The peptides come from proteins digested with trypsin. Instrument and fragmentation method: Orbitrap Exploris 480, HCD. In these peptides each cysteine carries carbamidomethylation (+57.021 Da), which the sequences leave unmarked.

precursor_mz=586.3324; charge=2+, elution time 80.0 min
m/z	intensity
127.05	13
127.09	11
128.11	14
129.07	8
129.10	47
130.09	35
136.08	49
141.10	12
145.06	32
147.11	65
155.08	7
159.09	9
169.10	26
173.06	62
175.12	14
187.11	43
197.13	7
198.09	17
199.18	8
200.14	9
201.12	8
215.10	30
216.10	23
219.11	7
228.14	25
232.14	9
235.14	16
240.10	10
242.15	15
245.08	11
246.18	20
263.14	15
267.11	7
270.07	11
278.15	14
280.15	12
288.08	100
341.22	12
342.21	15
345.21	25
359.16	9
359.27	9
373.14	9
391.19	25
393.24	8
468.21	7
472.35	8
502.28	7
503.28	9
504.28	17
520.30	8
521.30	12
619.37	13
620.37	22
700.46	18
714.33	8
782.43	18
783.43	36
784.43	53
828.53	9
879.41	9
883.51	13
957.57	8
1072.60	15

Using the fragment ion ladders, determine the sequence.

The 2+ precursor ion, m/z 586.3324, has neutral mass 1170.650 Da.

y ladder from the C-terminus, baseline water + proton = 19.018:
y1 147.11: +128.09 = K
y2 246.18: +99.07 = V
y3 359.27: +113.09 = L/I
y4 472.35: +113.08 = L/I
y6 700.46: +228.11 = tentatively D + L/I, or E + V, or M + P, order unknown
y7 828.53: +128.07 = Q
y8 957.57: +129.04 = E
y9 1072.60: +115.03 = D
The last y ion falls 99.06 short of MH+, which corresponds to V

What the steps support is VDEQ<gap 228.11>LLVK; they leave the rest open. Read L as L or I.

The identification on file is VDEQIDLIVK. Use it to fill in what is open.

Gap 228.11 -> ID (228.111)
The whole peptide comes to 1170.650 Da, against 1170.650 measured.

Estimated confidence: 0.99
Matched peaks:
m/z 129.10: y(1)-H2O
m/z 130.09: y(1)-NH3
m/z 147.11: y(1)
m/z 187.11: a(2)
m/z 215.10: b(2)
m/z 246.18: y(2)
m/z 359.27: y(3)
m/z 373.14: int DEQ
m/z 472.35: y(4)
m/z 700.46: y(6)
m/z 828.53: y(7)
m/z 957.57: y(8)
m/z 1072.60: y(9)